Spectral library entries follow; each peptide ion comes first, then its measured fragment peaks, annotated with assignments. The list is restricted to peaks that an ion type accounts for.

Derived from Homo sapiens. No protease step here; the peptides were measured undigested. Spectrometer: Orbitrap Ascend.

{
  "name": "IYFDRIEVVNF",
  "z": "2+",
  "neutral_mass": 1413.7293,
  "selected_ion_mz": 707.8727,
  "MZ": [136.076, 166.086, 214.119, 249.160, 262.119, 263.103, 277.155, 280.129, 379.201, 561.287, 695.356, 909.485, 937.478, 973.508, 974.495, 1036.547, 1107.622, 1135.617, 1138.587, 1249.657, 1301.647],
  "ab": [18, 13, 6, 25, 5, 13, 7, 17, 5, 7, 5, 7, 72, 13, 13, 83, 48, 100, 42, 11, 10],
  "label": ["Imm-Y", "y1", "internal VN", "a2", "y2-H2O", "y2-NH3", "b2", "y2", "y3", "y9-NH3 2+", "b5", "a7", "b7", "y8-H2O", "y8-NH3", "b8", "a9", "b9", "y9", "b10", "y10"]
}
ID confidence: confident, 99%